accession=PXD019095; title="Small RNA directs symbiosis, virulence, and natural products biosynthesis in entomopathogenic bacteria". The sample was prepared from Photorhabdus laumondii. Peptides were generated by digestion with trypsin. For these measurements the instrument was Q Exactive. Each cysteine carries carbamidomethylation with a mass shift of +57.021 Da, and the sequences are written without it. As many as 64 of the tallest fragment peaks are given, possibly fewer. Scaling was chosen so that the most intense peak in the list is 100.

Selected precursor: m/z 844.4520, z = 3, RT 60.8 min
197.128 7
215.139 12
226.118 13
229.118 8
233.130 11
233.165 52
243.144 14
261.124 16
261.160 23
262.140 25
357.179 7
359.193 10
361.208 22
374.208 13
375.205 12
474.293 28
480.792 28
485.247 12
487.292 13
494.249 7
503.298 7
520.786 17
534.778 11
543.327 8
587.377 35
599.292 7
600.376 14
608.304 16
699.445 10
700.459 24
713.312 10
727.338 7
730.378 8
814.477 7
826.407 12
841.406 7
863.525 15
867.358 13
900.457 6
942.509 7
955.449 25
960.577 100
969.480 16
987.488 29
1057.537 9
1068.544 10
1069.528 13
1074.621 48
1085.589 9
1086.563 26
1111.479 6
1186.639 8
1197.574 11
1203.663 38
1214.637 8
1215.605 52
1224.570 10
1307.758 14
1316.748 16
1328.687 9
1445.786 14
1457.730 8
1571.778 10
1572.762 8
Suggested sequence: FINKPENGSVELENPYILLVDK
How sure: 0.99
Modifications: none
Chemical formula: C116H183N27O36
Monoisotopic mass: 2530.3319 Da
Bonds covered: 16 of 21
Protein: Chaperonin GroEL (groEL, Q7MAZ7)
Measured neutral mass: 2530.334 Da
Residues the ladder does not order: F1-I2, P5-G8, D21-K22
Fragment matches: 229.12 int. VE | 233.13 int. PY-28 | 233.17 a2 | 243.14 int. NK | 261.12 int. PY | 261.16 b2 | 262.14 y2 | 357.18 int. LEN | 361.21 y3 | 374.21 int. PYI | 375.21 b3 | 474.29 y4 | 480.79 y8^2+ | 485.25 b9-18^2+ | 487.29 int. PYIL | 494.25 b9^2+ | 503.30 b4 | 534.78 b10-18^2+ | 587.38 y5 | 600.38 int. PYILL | 608.30 b11^2+ | 699.45 int. PYILLV | 700.46 y6 | 826.41 b7-17 | 863.53 y7 | 900.46 b8 | 960.58 y8 | 969.48 b9-18 | 987.49 b9 | 1068.54 b10-18 | 1069.53 b10-17 | 1074.62 y9 | 1086.56 b10 | 1186.64 y10-17 | 1203.66 y10 | 1215.61 b11 | 1316.75 y11 | 1328.69 b12 | 1445.79 y12 | 1457.73 b13 | 1571.78 b14 | 1572.76 b14 13C